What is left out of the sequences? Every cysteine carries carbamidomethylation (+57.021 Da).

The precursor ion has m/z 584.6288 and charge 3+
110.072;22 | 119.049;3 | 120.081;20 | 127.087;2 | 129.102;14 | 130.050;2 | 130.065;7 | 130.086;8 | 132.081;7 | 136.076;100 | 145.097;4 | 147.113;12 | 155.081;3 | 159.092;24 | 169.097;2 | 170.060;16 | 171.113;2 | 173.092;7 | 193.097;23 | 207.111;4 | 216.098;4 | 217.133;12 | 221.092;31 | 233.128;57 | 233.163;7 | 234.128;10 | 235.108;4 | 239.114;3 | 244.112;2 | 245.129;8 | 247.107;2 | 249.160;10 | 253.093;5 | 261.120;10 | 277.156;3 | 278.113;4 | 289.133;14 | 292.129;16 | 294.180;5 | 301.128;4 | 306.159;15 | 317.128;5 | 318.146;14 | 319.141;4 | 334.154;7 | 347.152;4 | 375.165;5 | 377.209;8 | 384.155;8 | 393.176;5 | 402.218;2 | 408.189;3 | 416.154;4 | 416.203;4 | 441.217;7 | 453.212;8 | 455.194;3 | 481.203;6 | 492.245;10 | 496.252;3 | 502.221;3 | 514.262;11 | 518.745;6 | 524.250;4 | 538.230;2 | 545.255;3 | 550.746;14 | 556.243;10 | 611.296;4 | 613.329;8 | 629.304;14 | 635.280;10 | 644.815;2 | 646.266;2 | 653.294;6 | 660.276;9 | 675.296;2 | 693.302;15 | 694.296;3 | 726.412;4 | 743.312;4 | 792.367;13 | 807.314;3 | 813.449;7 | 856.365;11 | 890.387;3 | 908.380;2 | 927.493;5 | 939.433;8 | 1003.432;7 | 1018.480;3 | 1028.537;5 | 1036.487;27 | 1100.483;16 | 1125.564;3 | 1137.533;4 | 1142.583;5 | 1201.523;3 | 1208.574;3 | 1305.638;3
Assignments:
imm H	110.07
imm F	120.08
y1-H2O	129.10
y1-NH3	130.09
imm Y	136.08
y1	147.11
imm W	159.09
a2	306.16
b2	334.15
y3	377.21
internal-LYNT	492.25
y4-H2O	496.25
y4	514.26
y5	613.33
y11-NH3²⁺	644.82
y6	726.41
y7	813.45
y8	927.49
b7	939.43
y9	1028.54
y10-NH3	1125.56
y10	1142.58
y11	1305.64
Rank 1: WFLYNTNSLVHTEK
Match probability: 99%
Alternative assignments: -
Calculated mass: 1750.8679 Da
Error: -1.9 ppm
Share of listed intensity explained: 34%
Source protein: AAEL007440-PA (AaeL_AAEL007440, Q172C1)
Residues: 93-106
Observed mass: 1750.865 Da
Residues the ladder does not order: W1-F2, T12-E13

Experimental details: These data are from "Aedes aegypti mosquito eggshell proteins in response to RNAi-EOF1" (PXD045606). Species: Aedes aegypti aegypti. Proteolytic enzyme: trypsin. Analysis was carried out on Q Exactive Plus.